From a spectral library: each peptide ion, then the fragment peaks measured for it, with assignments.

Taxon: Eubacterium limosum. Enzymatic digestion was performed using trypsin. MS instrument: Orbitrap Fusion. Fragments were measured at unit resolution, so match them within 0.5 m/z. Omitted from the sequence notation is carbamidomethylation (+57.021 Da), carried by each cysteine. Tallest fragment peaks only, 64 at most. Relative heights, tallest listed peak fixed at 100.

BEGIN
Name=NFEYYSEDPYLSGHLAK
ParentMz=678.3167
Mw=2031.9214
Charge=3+
#	m/z (Th)	abundance	ion
1	886.53	100	y15++
2	822.06	61	y14++
3	887.46	42
4	740.46	33	y13++
5	643.97	31
6	658.88	23	y12++
7	822.95	16
8	262.08	12	b2
9	965.60	12
10	667.51	10
11	642.80	10
12	391.15	10	b3
13	666.79	9
14	669.05	9
15	741.35	9
16	877.62	9	y15-H2O++
17	964.76	8
18	652.63	8
19	234.19	7	a2
20	669.85	7
21	640.27	7
22	661.29	6
23	651.67	6
24	625.54	5
25	662.16	5
26	554.15	4	b4
27	878.34	4
28	615.46	4	y11++
29	657.16	4
30	1032.41	4
31	245.16	4
32	593.31	4
33	493.21	4
34	634.45	3
35	573.07	3
36	608.43	3
37	620.42	3
38	646.16	3
39	663.13	3
40	655.11	3
41	616.60	3
42	670.51	3
43	826.36	3
44	823.96	3
45	551.01	3	y10++
46	660.09	2
47	613.41	2
48	717.29	2	b5
49	1004.37	2
50	516.69	2
51	626.75	2
52	637.63	2
53	656.05	2
54	619.52	2
55	638.52	2
56	868.52	2
57	665.07	2
58	726.80	2
59	636.60	2
60	263.02	2
61	645.06	2
62	648.46	2
63	697.91	2
64	788.53	2
END
P(correct): 99%

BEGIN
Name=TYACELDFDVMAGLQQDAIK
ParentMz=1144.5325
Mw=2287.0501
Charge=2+
#	m/z (Th)	abundance	ion
1	872.53	100	y8
2	1074.63	63	y10
3	943.53	62	y9
4	873.51	48	y8 13C
5	1416.63	48	b12
6	1075.69	44	y10 13C
7	1214.58	37	b10
8	944.58	37	y9 13C
9	702.43	34	y6
10	1586.74	33	b14
11	1550.83	32	y14
12	1173.68	28	y11
13	1345.75	25	b11
14	1288.76	23	y12
15	1398.61	22	b12-H2O
16	1289.74	21	y12 13C
17	1435.84	20	y13
18	1012.97	19
19	1001.58	18
20	1551.72	17	y14 13C
21	1346.75	17	b11 13C
22	1215.60	16	b10 13C
23	1417.70	16	b12 13C
24	1436.71	16	y13 13C
25	954.71	15
26	1197.56	15
27	1290.62	15
28	1715.88	15
29	1399.68	15	b12-H2O 13C
30	976.69	14
31	1587.69	14	b14 13C
32	1092.25	14
33	1196.48	13	b10-H2O
34	574.29	13	y5
35	720.46	12	b6-H2O
36	1271.72	12	y12-NH3
37	1115.40	11	b9
38	995.57	11
39	1327.67	10	b11-H2O
40	1714.76	10	b15
41	1174.75	10	y11 13C
42	684.45	10	y6-H2O
43	1000.66	10
44	1081.60	10
45	1663.94	10	y15
46	853.31	10	b7
47	1664.94	10	y15 13C
48	1127.63	10
49	1201.94	10
50	1474.96	9
51	1415.76	9
52	1076.79	9
53	815.63	9	y7
54	983.73	9
55	1331.06	8
56	974.57	8
57	982.56	8	b8-H2O
58	1245.14	8
59	703.47	8	y6 13C
60	685.42	8
61	1696.80	8	b15-H2O
62	1486.57	8
63	1569.54	8
64	1842.99	7	b16
END
P(correct): 99%